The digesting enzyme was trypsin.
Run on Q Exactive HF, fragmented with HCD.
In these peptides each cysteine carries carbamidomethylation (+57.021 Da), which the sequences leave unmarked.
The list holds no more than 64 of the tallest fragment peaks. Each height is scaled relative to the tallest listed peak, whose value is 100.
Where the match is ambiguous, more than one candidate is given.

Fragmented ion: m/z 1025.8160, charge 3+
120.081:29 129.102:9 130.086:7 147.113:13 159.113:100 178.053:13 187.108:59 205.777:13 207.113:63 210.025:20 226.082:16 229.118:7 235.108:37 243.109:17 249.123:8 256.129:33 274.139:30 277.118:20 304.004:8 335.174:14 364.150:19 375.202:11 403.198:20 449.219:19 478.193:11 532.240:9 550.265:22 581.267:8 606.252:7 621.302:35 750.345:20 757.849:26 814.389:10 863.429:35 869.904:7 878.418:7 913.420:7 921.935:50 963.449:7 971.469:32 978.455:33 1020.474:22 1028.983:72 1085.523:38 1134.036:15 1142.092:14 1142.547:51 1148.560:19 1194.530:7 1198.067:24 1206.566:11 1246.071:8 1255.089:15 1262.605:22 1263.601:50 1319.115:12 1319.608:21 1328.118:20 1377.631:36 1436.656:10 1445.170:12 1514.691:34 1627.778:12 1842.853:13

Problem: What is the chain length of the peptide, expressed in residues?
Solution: Length: 28 residues.

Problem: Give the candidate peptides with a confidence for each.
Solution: SVSFENQNIDVSQLHDNGIDLEATNGMK
Estimated confidence: 0.99

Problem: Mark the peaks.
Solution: 120.081 is imm(F); 129.102 is y1-H2O; 130.086 is y1-NH3; 147.113 is y1; 159.113 is a2; 187.108 is b2; 207.113 is SF-CO internal; 229.118 is ID internal; 235.108 is SF internal; 243.109 is NQ internal; 249.123 is FE-CO internal; 256.129 is b3-H2O; 274.139 is b3; 277.118 is FE internal; 335.174 is y3; 364.150 is SFE internal; 403.198 is b4-H2O; 449.219 is y4; 478.193 is SFEN internal; 532.240 is b5-H2O; 550.265 is y5; 621.302 is y6; 750.345 is y7; 757.849 is y14 2+; 814.389 is y15 2+; 863.429 is y8; 869.904 is y16-NH3 2+; 878.418 is y16 2+; 913.420 is y17-NH3 2+; 921.935 is y17 2+; 971.469 is y18 2+; 978.455 is y9; 1020.474 is y19-NH3 2+; 1028.983 is y19 2+; 1085.523 is y20 2+; 1134.036 is y21-NH3 2+; 1142.547 is y21 2+; 1148.560 is y11; 1198.067 is y22-NH3 2+; 1206.566 is y22 2+; 1262.605 is y12; 1263.601 is b23 2+; 1319.115 is y24-H2O 2+; 1319.608 is y24-NH3 2+; 1328.118 is y24 2+; 1377.631 is y13; 1436.656 is y26-NH3 2+; 1445.170 is y26 2+; 1514.691 is y14; 1627.778 is y15; 1842.853 is y17

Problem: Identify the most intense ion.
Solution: It is a2 at m/z 159.113: the first 2 residues (SV), charge 1+, minus CO.

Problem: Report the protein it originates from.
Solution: Zona pellucida sperm-binding protein 2 (ZP2, Q05996), residues 286 to 313.